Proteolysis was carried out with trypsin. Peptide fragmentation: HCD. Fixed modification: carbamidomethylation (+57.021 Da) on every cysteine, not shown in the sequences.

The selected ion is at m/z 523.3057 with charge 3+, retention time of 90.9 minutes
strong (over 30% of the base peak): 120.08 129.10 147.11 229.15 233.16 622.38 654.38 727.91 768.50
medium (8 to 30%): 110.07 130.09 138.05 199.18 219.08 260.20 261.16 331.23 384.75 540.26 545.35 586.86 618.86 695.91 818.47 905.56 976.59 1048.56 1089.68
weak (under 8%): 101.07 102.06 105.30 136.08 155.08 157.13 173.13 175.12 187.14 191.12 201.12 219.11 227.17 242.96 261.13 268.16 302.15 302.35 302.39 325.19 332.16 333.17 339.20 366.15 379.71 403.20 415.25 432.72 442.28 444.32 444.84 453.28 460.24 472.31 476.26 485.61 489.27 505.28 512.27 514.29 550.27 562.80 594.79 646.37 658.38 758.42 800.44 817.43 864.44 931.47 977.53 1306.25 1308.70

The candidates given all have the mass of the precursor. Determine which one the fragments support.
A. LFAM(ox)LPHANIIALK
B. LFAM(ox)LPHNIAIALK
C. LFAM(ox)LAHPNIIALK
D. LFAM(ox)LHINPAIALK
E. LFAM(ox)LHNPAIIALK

LFAM(ox)LAHPNIIALK, choice C. Matched b and y ions per candidate: 13 for A, 13 for B, 17 for C, 13 for D and 13 for E.

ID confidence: 0.99
Peak annotations: 120.08: imm F; 654.38: y(12)^2; 233.16: a(2); 622.38: y(12)-CH4SO^2; 768.50: y(7); 727.91: y(13)^2; 129.10: y(1)-H2O; 147.11: y(1); 261.16: b(2); 199.18: int(II-CO); 695.91: y(13)-CH4SO^2; 905.56: y(8); 618.86: y(11)^2; 130.09: y(1)-NH3; 545.35: y(10)^2; 260.20: y(2); 110.07: imm H; 976.59: y(9); 586.86: y(11)-CH4SO^2; 331.23: y(3); 219.08: int(AM(ox)); 384.75: y(7)^2; 1089.68: y(10); 453.28: y(8)^2; 332.16: int(AM(ox)L); 403.20: int(AM(ox)LA); 325.19: int(PNI); 227.17: int(II); 219.11: int(FA); 562.80: b(10)^2; 191.12: int(FA-CO); 366.15: int(FAM(ox)); 1308.70: b(12); 444.32: y(4); 485.61: y(13)^3